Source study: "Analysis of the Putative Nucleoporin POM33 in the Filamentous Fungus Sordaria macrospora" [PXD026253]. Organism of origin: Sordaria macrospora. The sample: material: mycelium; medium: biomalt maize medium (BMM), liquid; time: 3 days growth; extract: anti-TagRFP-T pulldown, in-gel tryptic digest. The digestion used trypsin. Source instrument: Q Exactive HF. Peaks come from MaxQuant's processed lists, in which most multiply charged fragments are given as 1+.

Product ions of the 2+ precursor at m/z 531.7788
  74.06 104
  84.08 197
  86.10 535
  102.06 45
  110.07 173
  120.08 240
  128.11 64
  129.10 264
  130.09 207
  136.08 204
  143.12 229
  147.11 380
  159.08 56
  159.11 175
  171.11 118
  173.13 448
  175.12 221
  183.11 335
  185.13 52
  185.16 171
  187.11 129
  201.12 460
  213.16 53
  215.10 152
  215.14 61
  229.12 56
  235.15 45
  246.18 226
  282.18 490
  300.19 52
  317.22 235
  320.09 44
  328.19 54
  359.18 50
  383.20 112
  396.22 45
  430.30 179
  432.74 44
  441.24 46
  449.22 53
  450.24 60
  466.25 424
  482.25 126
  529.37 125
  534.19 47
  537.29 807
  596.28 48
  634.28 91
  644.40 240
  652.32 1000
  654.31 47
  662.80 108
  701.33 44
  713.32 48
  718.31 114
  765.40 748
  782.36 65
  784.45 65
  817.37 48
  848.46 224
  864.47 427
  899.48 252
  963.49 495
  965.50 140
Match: VN[Deamidated]GM[Oxidation]DVLAVK
P(correct): 99%
Competing matches: none
Molecular formula: C45H79N11O16S
Monoisotopic mass: 1061.5427 Da
Mass error: +0.3 ppm
Organism: Sordaria macrospora
Observed mass: 1061.543 Da
Stretches of unproven order: none
Annotation:
imm. L/I	86.10
y9	963.49
y1	147.11
y1-H2O	129.10
y9-CH4SO	899.48
y6	644.40
y3	317.22
y2	246.18
y8	848.46
y1-NH3	130.09
imm. K-NH3	84.08
y4	430.30
b2	215.10
a2	187.11
y9^2	482.25
y5	529.37
y9-CH4SO^2	450.24
int. DVL	328.19
y3-NH3	300.19
b8	817.37
b5	534.19
y7^2	396.22
int. N[Deamidated]GM[Oxidation]	320.09